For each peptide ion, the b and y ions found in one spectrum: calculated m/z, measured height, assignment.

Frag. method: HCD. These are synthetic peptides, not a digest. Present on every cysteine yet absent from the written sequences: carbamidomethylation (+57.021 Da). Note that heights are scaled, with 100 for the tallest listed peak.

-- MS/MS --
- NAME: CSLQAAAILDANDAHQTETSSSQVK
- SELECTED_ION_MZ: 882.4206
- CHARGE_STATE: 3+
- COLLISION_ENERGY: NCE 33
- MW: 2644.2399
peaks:
• x: 147.113 | intensity: 100 | label: y1
• x: 246.181 | intensity: 13 | label: y2
• x: 248.070 | intensity: 32 | label: b2
• x: 361.154 | intensity: 33 | label: b3
• x: 489.213 | intensity: 17 | label: b4
• x: 635.336 | intensity: 12 | label: y6
• x: 702.324 | intensity: 10 | label: b7
• x: 736.384 | intensity: 10 | label: y7
• x: 766.353 | intensity: 15 | label: y14^2+
• x: 801.871 | intensity: 22 | label: y15^2+
• x: 815.408 | intensity: 13 | label: b8
• x: 859.385 | intensity: 23 | label: y16^2+
• x: 865.426 | intensity: 49 | label: y8
• x: 915.927 | intensity: 34 | label: y17^2+
• x: 966.474 | intensity: 17 | label: y9
• x: 972.469 | intensity: 19 | label: y18^2+
• x: 1007.987 | intensity: 34 | label: y19^2+
• x: 1043.506 | intensity: 46 | label: y20^2+
• x: 1043.519 | intensity: 46 | label: b10
• x: 1079.025 | intensity: 26 | label: y21^2+
• x: 1094.532 | intensity: 12 | label: y10
• x: 1231.591 | intensity: 36 | label: y11
• x: 1302.628 | intensity: 12 | label: y12
• x: 1417.655 | intensity: 14 | label: y13
• x: 1531.698 | intensity: 14 | label: y14

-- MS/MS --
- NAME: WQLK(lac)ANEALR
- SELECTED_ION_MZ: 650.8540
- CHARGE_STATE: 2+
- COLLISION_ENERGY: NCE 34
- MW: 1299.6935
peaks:
• x: 175.119 | intensity: 17 | label: y1
• x: 288.203 | intensity: 5 | label: y2
• x: 315.145 | intensity: 28 | label: b2
• x: 359.240 | intensity: 9 | label: y3
• x: 428.229 | intensity: 5 | label: b3
• x: 437.243 | intensity: 3 | label: y7^2+
• x: 488.283 | intensity: 3 | label: y4
• x: 493.785 | intensity: 1 | label: y8^2+
• x: 602.326 | intensity: 15 | label: y5
• x: 628.345 | intensity: 1 | label: b4
• x: 673.363 | intensity: 45 | label: y6
• x: 873.479 | intensity: 49 | label: y7
• x: 986.563 | intensity: 100 | label: y8
• x: 1114.621 | intensity: 13 | label: y9

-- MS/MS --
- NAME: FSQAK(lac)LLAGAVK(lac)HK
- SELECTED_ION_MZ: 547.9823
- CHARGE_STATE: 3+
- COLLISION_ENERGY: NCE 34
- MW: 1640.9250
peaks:
• x: 147.113 | intensity: 21 | label: y1
• x: 235.108 | intensity: 15 | label: b2
• x: 284.172 | intensity: 40 | label: y2
• x: 292.182 | intensity: 7 | label: y4^2+
• x: 317.663 | intensity: 6 | label: b5^2+
• x: 327.700 | intensity: 6 | label: y5^2+
• x: 356.211 | intensity: 14 | label: y6^2+
• x: 363.166 | intensity: 6 | label: b3
• x: 391.730 | intensity: 15 | label: y7^2+
• x: 430.747 | intensity: 2 | label: b7^2+
• x: 434.203 | intensity: 15 | label: b4
• x: 448.272 | intensity: 4 | label: y8^2+
• x: 484.288 | intensity: 36 | label: y3
• x: 504.814 | intensity: 4 | label: y9^2+
• x: 530.295 | intensity: 65 | label: b10^2+
• x: 583.356 | intensity: 17 | label: y4
• x: 604.872 | intensity: 4 | label: y10^2+
• x: 634.320 | intensity: 31 | label: b5
• x: 640.390 | intensity: 9 | label: y11^2+
• x: 654.393 | intensity: 11 | label: y5
• x: 704.420 | intensity: 4 | label: y12^2+
• x: 711.415 | intensity: 86 | label: y6
• x: 747.404 | intensity: 24 | label: b6
• x: 747.936 | intensity: 6 | label: y13^2+
• x: 748.417 | intensity: 8 | label: b13^2+
• x: 782.452 | intensity: 100 | label: y7
• x: 860.488 | intensity: 4 | label: b7
• x: 895.536 | intensity: 50 | label: y8
• x: 931.525 | intensity: 2 | label: b8
• x: 1008.620 | intensity: 33 | label: y9
• x: 1208.736 | intensity: 7 | label: y10
• x: 1279.773 | intensity: 7 | label: y11